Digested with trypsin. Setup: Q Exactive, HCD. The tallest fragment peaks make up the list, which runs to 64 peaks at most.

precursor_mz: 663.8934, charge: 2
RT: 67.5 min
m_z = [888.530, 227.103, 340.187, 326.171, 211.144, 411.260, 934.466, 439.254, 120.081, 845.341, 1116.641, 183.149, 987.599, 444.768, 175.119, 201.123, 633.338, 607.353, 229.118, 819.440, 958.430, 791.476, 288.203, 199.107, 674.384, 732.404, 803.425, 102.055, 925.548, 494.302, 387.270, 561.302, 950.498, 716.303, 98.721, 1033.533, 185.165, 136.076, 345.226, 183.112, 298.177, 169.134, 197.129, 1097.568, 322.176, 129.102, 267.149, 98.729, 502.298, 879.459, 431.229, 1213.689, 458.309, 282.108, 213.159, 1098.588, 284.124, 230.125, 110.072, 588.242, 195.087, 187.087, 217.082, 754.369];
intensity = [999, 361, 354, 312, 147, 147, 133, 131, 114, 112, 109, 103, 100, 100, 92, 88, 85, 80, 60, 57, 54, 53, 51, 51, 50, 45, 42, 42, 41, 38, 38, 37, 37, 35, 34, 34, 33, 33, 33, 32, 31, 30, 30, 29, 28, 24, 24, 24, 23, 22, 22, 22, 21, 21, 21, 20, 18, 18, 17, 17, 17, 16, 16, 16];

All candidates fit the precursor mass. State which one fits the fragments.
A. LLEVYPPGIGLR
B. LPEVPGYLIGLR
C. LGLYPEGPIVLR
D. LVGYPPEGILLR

Candidate B: LPEVPGYLIGLR. Totals of matched b and y ions: 6 for A, 15 for B, 5 for C and 5 for D.

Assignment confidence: secure
Fragment ions: 175.119 [y1 +R] | 288.203 [y2 +L] | 345.226 [y3 +G] | 458.309 [y4 +I] | 791.476 [y7 +GYL] | 888.530 [y8 +P] | 444.768 [y8(2+)] | 987.599 [y9 +V] | 494.302 [y9(2+)] | 1116.641 [y10 +E] | 1213.689 [y11 +P] | 607.353 [y11(2+)] | 211.144 [b2 +LP] | 340.187 [b3 +E] | 439.254 [b4 +V] | 322.176 [b3-H2O] | 183.149 [a2] | 411.260 [a4] | 169.134 [int(VP-CO)] | 197.129 [int(VP)] | 199.107 [int(PE-CO)] | 201.123 [int(EV-CO)] | 227.103 [int(PE)] | 229.118 [int(EV)] | 326.171 [int(PEV)] | 431.229 [int(PGYL)] | 102.055 [imm. E] | 136.076 [imm. Y]